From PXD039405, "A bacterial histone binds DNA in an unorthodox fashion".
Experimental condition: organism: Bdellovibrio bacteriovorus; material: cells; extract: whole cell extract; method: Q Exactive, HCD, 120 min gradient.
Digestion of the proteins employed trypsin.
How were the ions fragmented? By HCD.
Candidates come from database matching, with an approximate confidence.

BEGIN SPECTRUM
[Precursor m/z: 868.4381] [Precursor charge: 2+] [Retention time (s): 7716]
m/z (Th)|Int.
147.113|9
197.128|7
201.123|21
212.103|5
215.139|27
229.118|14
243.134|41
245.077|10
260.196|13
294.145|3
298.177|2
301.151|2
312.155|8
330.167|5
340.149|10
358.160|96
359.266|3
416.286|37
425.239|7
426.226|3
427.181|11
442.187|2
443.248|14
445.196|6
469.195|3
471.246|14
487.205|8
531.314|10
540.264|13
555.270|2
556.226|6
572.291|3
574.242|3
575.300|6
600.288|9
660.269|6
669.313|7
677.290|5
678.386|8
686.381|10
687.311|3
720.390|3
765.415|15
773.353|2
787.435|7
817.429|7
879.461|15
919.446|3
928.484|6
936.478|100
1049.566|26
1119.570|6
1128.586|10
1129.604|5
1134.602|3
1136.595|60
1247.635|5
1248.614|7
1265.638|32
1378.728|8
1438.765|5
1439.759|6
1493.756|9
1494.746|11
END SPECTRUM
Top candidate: LEDLESIGNSFDGVLK
How sure: near certain
Mods: none
Formula: C76H122N18O28
Calculated mass: 1734.8676 Da
Cleavages seen: 14 of 15
Protein's organism: Bdellovibrio bacteriovorus
Order taken from the database: L1-E2
Annotation: 147.113 (y_1), 201.123 (SI internal), 215.139 (a_2), 229.118 (DL internal), 243.134 (b_2), 245.077 (ED internal), 260.196 (y_2), 330.167 (a_3), 340.149 (b_3-18), 358.160 (b_3), 359.266 (y_3), 416.286 (y_4), 443.248 (a_4), 445.196 (DLES internal), 471.246 (b_4), 487.205 (EDLE internal), 531.314 (y_5), 572.291 (a_5), 600.288 (b_5), 669.313 (b_6-18), 678.386 (y_6), 687.311 (b_6), 765.415 (y_7), 879.461 (y_8), 919.446 (y_9-17), 936.478 (y_9), 1049.566 (y_10), 1119.570 (y_11-17), 1136.595 (y_11), 1247.635 (y_12-18), 1248.614 (y_12-17), 1265.638 (y_12), 1378.728 (y_13), 1493.756 (y_14)